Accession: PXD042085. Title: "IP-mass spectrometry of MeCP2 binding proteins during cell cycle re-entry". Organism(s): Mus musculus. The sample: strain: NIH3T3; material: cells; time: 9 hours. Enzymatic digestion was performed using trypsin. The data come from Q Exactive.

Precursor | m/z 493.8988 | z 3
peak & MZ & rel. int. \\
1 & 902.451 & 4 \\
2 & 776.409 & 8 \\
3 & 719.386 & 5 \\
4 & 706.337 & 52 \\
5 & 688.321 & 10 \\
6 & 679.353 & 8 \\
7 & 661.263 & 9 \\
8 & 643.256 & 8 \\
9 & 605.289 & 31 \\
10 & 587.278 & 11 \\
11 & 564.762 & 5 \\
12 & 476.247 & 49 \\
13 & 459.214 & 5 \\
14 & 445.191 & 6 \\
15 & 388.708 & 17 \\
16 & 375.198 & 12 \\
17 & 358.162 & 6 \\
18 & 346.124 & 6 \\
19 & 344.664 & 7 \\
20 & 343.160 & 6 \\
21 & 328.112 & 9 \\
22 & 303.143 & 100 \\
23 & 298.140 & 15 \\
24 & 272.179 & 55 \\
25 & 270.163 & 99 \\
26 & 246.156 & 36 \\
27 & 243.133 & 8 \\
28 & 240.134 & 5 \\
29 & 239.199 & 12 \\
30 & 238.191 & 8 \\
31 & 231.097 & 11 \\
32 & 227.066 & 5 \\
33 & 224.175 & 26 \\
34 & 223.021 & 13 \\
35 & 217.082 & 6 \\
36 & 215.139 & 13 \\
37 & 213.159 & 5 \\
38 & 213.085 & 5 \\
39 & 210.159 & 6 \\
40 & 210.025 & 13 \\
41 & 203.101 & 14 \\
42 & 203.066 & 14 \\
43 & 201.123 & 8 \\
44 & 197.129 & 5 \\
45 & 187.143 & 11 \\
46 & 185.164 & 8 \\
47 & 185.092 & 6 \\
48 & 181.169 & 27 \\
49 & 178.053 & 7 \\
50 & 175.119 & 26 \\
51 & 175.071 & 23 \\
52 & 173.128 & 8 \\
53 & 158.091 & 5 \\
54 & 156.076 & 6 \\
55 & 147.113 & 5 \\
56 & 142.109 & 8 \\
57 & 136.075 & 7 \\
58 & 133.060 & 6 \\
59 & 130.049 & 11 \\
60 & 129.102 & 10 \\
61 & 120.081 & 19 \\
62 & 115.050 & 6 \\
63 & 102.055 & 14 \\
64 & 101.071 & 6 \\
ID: DSLEN(+0.98)TLTETEAR (0.95)
Modifications: deamidation on N5
Elemental formula: C59H98N16O28
Monoisotopic mass: 1478.6736 Da
Mass error: +0.6 ppm
Share of listed intensity explained: 46%
Cleavages seen: 9 of 12
Precursor neutral mass: 1478.675 Da
Residues the ladder does not order: D1-S2, L3-E4, N5-T6
Fragment ions: 175.119: y1, 246.156: y2, 375.198: y3, 476.247: y4, 605.289: y5, 706.337: y6, 203.066: b2, 445.191: b4, 661.263: b6, 158.091: y1-NH3, 459.214: y4-NH3, 587.278: y5-H2O, 688.321: y6-H2O, 344.664: y6-H2O++, 902.451: y8-H2O, 298.140: b3-H2O, 643.256: b6-H2O, 175.071: a2, 173.128: int(SL-CO), 187.143: int(TL-CO), 197.129: int(TL-H2O), 201.123: int(SL), 203.101: int(TE-CO), 213.085: int(TE-H2O), 215.139: int(TL), 217.082: int(N(+0.98)T), 231.097: int(TE), 243.133: int(LE), 328.112: int(EN(+0.98)T-H2O), 346.124: int(EN(+0.98)T), 358.162: int(LEN(+0.98)), 102.055: immonium E